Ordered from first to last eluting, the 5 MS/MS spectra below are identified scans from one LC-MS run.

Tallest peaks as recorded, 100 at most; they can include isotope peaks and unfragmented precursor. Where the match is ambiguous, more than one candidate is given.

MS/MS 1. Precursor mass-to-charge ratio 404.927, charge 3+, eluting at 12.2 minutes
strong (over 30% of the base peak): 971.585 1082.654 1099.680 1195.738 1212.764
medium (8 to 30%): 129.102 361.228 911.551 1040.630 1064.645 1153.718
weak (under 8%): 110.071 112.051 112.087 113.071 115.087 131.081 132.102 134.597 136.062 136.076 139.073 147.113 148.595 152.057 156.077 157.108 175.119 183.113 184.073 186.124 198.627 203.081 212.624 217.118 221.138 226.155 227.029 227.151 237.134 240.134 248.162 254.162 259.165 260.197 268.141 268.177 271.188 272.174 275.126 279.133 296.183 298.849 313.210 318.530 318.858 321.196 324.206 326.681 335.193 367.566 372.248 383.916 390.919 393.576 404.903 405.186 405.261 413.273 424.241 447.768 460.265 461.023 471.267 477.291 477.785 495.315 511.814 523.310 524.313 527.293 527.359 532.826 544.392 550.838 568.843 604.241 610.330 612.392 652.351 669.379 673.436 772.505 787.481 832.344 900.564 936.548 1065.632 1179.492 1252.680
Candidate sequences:
- RRQVEKRKL | 90%
Fragment ions: 112.087 is Imm-R-NH3 | 132.102 is y1 | 148.595 is b2-NH3 2+ | 157.108 is b2 2+ | 212.624 is b3-NH3 2+ | 221.138 is b3 2+ | 260.197 is y2 | 296.183 is b2-NH3 | 313.210 is b2 | 326.681 is b5-NH3 2+ | 335.193 is b5 2+ | 413.273 is a3 | 424.241 is b3-NH3 | 477.291 is b7 2+ | 523.310 is b4-NH3 | 524.313 is b4-NH3 13C | 532.826 is b8-NH3 2+ | 544.392 is y4 | 652.351 is b5-NH3 | 669.379 is b5 | 673.436 is y5 | 772.505 is y6 | 900.564 is y7 | 936.548 is b7-NH3 | 1064.645 is b8-NH3 | 1212.764 is precursor

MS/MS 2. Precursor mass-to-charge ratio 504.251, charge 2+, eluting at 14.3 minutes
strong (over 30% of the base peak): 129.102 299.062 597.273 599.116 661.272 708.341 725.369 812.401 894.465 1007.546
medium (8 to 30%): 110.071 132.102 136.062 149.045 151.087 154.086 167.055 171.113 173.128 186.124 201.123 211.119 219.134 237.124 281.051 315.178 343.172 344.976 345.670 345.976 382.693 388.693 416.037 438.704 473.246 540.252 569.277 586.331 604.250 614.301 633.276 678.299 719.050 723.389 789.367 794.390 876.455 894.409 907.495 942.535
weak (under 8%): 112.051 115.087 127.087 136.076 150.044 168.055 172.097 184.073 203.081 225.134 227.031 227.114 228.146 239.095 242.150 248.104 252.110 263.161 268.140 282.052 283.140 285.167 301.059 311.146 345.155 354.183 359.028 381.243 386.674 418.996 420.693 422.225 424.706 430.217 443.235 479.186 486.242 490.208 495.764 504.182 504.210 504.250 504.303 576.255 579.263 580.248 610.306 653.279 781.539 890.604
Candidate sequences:
- ARDM[Oxidation]NGKSL | 90%
Fragment ions: 132.102 is y1 | 201.123 is y2-H2O | 211.119 is b2-NH3 | 219.134 is y2 | 228.146 is b2 | 315.178 is a3 | 343.172 is b3 | 386.674 is b7-NH3 2+ | 438.704 is b8 2+ | 490.208 is b4 | 504.250 is precursor 2+ | 540.252 is b5-CH4SO | 576.255 is a5 | 597.273 is b6-CH4SO | 604.250 is b5 | 633.276 is a6 | 661.272 is b6 | 725.369 is b7-CH4SO | 789.367 is b7 | 812.401 is b8-CH4SO

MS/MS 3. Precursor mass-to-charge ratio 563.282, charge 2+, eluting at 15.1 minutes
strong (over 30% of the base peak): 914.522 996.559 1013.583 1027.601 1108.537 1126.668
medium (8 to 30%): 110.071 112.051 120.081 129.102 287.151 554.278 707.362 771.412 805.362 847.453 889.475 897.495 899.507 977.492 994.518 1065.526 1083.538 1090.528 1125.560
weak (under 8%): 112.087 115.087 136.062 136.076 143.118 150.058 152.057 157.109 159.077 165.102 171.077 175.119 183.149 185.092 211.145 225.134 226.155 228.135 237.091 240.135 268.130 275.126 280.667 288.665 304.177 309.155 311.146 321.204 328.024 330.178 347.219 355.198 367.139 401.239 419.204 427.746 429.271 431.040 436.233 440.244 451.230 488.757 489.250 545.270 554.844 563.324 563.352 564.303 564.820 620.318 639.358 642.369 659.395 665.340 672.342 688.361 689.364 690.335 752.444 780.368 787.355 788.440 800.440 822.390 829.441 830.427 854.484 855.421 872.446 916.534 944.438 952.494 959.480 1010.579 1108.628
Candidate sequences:
- FRDSRARSM | 90%
Fragment ions: 112.087 is Imm-R-NH3 | 120.081 is Imm-F | 150.058 is y1 | 237.091 is y2 | 287.151 is b2-NH3 | 304.177 is b2 | 419.204 is b3 | 436.233 is b7-H2O 2+ | 488.757 is b8 2+ | 554.278 is precursor-H2O 2+ | 690.335 is y6-NH3 | 707.362 is y6 | 805.362 is y7-NH3 | 822.390 is y7 | 872.446 is b7-NH3 | 889.475 is b7 | 959.480 is b8-NH3 | 1125.560 is precursor

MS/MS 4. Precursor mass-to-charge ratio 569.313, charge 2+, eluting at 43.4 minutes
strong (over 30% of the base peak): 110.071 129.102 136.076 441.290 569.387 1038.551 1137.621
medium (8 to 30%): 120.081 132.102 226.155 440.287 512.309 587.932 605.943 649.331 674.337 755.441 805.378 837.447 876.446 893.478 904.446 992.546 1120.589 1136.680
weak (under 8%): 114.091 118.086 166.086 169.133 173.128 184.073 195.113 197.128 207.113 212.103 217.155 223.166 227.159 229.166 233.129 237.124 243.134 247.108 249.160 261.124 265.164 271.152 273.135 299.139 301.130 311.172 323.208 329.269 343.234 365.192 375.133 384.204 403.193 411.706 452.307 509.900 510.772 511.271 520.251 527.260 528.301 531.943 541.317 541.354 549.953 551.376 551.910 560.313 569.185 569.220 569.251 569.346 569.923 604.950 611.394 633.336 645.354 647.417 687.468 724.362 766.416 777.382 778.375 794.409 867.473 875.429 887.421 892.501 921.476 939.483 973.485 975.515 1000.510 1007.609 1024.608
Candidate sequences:
- NRTRYMVVV | 99%
Fragment ions: 118.086 is y1 | 136.076 is Imm-Y | 217.155 is y2 | 271.152 is b2 | 403.193 is b6-NH3 2+ | 411.706 is b6 2+ | 510.772 is b8 2+ | 511.271 is b4-NH3 | 528.301 is b4 | 560.313 is precursor-H2O 2+ | 674.337 is b5-NH3 | 805.378 is b6-NH3 | 867.473 is y7 | 893.478 is a7 | 904.446 is b7-NH3 | 921.476 is b7 | 1137.621 is precursor

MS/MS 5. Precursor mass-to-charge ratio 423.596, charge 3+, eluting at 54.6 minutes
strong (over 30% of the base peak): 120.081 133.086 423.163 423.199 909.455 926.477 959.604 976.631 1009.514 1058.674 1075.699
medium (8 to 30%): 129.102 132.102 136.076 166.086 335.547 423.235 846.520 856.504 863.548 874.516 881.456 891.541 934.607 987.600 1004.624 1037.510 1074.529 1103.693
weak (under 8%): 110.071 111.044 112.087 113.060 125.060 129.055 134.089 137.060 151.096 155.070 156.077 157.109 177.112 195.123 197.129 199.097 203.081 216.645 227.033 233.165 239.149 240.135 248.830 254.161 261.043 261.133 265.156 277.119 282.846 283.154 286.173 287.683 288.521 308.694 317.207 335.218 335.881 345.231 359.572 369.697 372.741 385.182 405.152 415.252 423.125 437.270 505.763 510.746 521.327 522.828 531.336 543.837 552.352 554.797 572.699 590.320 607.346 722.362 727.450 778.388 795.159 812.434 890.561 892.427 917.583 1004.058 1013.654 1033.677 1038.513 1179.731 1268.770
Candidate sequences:
- RRFRKFLVF | 99%
Fragment ions: 112.087 is Imm-R-NH3 | 120.081 is Imm-F | 157.109 is b2 2+ | 166.086 is y1 | 265.156 is y2 | 308.694 is b4 2+ | 372.741 is b5 2+ | 437.270 is b6-H2O 2+ | 543.837 is b8-NH3 2+ | 552.352 is b8 2+ | 727.450 is b5-NH3 | 863.548 is a6 | 874.516 is b6-NH3 | 891.541 is b6 | 976.631 is a7 | 987.600 is b7-NH3 | 1004.624 is b7 | 1075.699 is a8 | 1103.693 is b8 | 1268.770 is precursor

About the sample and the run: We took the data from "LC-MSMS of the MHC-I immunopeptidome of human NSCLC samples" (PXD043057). organism=Homo sapiens. Frozen tumor tissue homogenized in CHAPS lysis buffer; MHC I complexes immunoprecipitated with W6/32 antibody beads, acid-eluted, peptides desalted on C18 stage tips; label-free nanoLC-MS/MS (C18, positive mode) on Q Exactive HF or Orbitrap Exploris 480. The sample: material: lung tumor tissue; clinical group: non-small cell lung carcinoma; extract: MHC class I immunoprecipitation (W6/32), eluted peptides. Digestion protocol: none (no protease).